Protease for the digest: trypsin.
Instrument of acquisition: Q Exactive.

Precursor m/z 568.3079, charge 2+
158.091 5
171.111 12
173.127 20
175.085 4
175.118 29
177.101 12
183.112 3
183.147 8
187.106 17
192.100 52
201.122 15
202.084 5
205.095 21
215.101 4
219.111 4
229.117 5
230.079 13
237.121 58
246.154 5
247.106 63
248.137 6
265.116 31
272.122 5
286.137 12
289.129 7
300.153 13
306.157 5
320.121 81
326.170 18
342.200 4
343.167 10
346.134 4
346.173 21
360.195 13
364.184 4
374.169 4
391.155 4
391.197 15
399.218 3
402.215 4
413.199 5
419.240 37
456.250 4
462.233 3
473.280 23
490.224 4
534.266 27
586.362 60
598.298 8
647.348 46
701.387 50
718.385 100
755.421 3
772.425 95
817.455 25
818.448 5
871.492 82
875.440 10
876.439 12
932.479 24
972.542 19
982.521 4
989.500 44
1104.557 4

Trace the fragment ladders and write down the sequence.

Precursor (2+) at m/z 568.3079: neutral mass 1134.601 Da.

The y ladder begins at 19.018 (water plus a proton) and is read from the C-terminus:
y1 175.118: +156.100 = R
y2 246.154: +71.036 = A
y3 360.195: +114.041 = N
y4 473.280: +113.085 = L/I
y5 586.362: +113.082 = L/I
y6 701.387: +115.025 = D
y7 772.425: +71.038 = A
y8 871.492: +99.067 = V
y9 972.542: +101.050 = T
Last y -> MH+ (whole peptide): 163.07 = Y

b fragments, read from the N-terminus, starting with one proton (1.007):
b2 265.116: +264.109 = a gap that fits T + Y (order open)
b3 364.184: +99.068 = V

The assignment is YTVADLLNAR, and calculation gives its mass as 1134.603 Da. The masses do not tell L from I, so that choice is not read from the ladders.

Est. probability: 0.99
Assignments:
mz,ion
772.425,y7
871.492,y8
247.106,b2-H2O
586.362,y5
237.121,a2
701.387,y6
265.116,b2
175.118,y1
473.280,y4
346.173,b3-H2O
173.127,internal TV-CO
972.542,y9
201.122,internal TV
360.195,y3
300.153,internal ADL
171.111,internal VA
286.137,internal VAD
343.167,y3-NH3
158.091,y1-NH3
229.117,internal DL
246.154,y2
364.184,b3
456.250,y4-NH3
342.200,internal DLL
399.218,internal VADL
183.112,internal TV-H2O